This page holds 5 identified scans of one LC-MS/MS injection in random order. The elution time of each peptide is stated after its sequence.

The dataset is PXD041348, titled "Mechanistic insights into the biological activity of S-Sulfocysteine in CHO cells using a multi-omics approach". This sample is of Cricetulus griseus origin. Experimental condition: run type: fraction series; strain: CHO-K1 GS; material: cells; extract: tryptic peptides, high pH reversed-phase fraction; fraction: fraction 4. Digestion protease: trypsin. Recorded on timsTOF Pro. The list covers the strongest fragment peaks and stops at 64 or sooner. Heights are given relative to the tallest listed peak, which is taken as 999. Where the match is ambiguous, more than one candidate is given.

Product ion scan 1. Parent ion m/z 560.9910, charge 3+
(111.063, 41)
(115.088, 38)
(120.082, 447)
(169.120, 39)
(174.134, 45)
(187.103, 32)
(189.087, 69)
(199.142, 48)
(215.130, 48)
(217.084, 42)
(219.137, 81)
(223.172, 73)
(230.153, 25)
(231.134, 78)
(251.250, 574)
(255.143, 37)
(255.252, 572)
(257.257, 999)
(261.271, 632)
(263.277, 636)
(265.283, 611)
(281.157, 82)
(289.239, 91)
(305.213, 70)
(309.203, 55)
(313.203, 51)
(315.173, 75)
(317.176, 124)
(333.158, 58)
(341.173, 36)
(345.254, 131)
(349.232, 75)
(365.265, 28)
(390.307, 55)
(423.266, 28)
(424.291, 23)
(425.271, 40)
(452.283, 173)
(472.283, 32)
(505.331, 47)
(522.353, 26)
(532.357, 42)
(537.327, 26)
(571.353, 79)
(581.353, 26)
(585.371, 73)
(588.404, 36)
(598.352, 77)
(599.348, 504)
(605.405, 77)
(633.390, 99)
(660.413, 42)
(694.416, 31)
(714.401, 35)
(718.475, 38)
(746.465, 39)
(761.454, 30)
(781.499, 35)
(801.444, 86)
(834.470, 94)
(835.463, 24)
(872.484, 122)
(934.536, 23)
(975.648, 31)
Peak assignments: immonium F 120.082, y2-NH3 255.143, intact tag 305.213, a1 424.291, b1 452.283, y4 472.283, a2 571.353, y5 585.371, b2 599.348, y6 714.401, y7 801.444, y8 872.484
Candidates:
#1 (tmtpro)-FFPLASELLSPR | 99%
Retention time: 168.4 min

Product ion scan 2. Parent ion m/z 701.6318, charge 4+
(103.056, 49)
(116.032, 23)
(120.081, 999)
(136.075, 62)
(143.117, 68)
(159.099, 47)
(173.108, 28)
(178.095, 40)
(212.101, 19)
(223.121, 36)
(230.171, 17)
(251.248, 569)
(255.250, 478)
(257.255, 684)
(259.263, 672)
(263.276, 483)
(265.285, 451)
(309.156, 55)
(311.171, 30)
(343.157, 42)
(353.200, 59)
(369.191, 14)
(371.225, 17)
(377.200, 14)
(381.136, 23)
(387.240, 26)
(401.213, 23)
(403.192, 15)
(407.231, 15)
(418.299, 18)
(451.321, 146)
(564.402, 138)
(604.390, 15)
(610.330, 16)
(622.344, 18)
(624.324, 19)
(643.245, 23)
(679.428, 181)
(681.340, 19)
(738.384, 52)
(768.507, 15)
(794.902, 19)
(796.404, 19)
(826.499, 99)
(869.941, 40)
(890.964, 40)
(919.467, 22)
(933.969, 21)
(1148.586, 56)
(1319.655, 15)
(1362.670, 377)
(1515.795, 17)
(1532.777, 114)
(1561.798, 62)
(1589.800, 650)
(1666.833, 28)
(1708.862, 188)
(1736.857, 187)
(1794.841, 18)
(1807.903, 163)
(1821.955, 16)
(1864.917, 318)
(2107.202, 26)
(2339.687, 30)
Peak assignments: immonium F 120.081, y1 451.321, y2 564.402, b9++ 624.324, int PGC(cam)NVD 643.245, y3 679.428, b11++ 738.384, y4 826.499, b8 1148.586, b10 1362.670, b12 1532.777, a13 1561.798, b13 1589.800, a14 1708.862, b14 1736.857, b15 1807.903, b16 1864.917
Candidates:
#1 (tmtpro)-ATSRPGC(cam)NVDLGGFAGLFDLK(tmtpro) | 99%
Retention time: 152.7 min

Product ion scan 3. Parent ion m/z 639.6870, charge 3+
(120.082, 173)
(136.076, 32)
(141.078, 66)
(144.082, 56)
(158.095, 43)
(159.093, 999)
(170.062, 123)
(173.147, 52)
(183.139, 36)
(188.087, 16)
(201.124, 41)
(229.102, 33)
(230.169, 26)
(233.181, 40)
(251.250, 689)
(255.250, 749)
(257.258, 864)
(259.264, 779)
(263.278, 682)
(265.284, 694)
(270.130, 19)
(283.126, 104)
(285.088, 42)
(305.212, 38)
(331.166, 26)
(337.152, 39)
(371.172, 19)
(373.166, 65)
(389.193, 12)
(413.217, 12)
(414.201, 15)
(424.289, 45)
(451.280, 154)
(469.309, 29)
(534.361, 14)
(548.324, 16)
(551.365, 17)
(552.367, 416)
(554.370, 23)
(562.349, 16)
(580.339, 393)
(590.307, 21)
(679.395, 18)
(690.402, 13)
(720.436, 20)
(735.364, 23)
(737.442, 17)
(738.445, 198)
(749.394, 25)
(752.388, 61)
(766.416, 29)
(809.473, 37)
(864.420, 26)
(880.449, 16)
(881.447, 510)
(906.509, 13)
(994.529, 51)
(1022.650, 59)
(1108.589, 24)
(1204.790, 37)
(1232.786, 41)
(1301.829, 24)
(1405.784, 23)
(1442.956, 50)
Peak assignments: immonium F 120.082, immonium W 159.093, intact tag 305.212, a1 424.289, y2-H2O 534.361, y2 552.367, b2 580.339, y3-H2O 720.436, y3 738.445, b3-NH3 749.394, b3 766.416, y4 809.473, b4-NH3 864.420, b4 881.447, y5-NH3 906.509, b5 994.529
Candidates:
#1 (tmtpro)-FQWDLNAWTK(tmtpro) | 99%
Retention time: 148.8 min

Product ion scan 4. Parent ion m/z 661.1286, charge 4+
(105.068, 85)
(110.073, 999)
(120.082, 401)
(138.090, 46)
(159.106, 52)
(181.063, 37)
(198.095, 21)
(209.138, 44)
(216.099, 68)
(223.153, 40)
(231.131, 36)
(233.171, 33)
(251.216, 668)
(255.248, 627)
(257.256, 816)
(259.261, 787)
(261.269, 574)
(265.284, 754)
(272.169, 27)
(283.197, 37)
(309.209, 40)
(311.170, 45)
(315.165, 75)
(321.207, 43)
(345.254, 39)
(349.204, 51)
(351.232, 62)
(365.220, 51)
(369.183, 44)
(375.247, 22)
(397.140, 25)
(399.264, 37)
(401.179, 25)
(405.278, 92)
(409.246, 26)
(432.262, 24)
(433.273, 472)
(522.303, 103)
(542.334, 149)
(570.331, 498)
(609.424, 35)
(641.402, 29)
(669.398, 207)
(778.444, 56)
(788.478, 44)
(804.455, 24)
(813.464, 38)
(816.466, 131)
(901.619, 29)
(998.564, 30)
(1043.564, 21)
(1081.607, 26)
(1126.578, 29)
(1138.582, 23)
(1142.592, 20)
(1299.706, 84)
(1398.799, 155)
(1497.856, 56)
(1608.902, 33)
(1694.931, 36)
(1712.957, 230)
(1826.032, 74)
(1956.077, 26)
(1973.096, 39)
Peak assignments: immonium H 110.073, immonium F 120.082, int SQ 216.099, int SQV 315.165, a1 405.278, b1 433.273, y4 522.303, a2 542.334, b2 570.331, a3 641.402, b3 669.398, a4 788.478, y11-H2O++ 804.455, y11++ 813.464, b4 816.466, b6-H2O 998.564, y8 1299.706, y9 1398.799, y10 1497.856, y11-NH3 1608.902, y12-H2O 1694.931, y12 1712.957, y13 1826.032, y14-NH3 1956.077, y14 1973.096
Candidates:
#1 (tmtpro)-QHVFISQVVTEK(tmtpro)DFLSR | 99%
Retention time: 118.3 min

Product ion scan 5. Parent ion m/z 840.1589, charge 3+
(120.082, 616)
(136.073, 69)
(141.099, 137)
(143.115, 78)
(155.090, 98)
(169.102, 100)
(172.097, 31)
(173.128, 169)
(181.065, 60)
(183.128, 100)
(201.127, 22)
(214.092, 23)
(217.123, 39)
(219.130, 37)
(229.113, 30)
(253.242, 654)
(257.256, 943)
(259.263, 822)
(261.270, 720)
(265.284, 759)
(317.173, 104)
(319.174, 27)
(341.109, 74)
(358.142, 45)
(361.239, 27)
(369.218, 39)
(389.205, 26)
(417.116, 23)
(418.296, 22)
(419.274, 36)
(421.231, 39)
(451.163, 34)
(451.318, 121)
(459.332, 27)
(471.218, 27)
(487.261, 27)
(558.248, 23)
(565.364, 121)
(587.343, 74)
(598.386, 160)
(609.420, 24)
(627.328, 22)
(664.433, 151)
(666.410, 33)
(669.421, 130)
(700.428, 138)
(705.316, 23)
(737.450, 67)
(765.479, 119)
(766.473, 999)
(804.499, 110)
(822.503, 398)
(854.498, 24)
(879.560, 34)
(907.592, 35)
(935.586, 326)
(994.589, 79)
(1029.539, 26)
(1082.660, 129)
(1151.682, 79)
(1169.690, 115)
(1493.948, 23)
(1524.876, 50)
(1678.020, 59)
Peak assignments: immonium F 120.082, b1 418.296, y1 451.318, int LNQD 471.218, b2 565.364, y2 598.386, b3 664.433, y3 669.421, b4 765.479, y4 766.473, b5-H2O 804.499, b5 822.503, y5 879.560, a6 907.592, b6 935.586, y6 994.589, b7 1082.660, b8-H2O 1151.682, b8 1169.690, b11 1524.876
Candidates:
#1 (tmtpro)-LFVTGLFSLNQDIPAFK(tmtpro) | 99%
Retention time: 173.1 min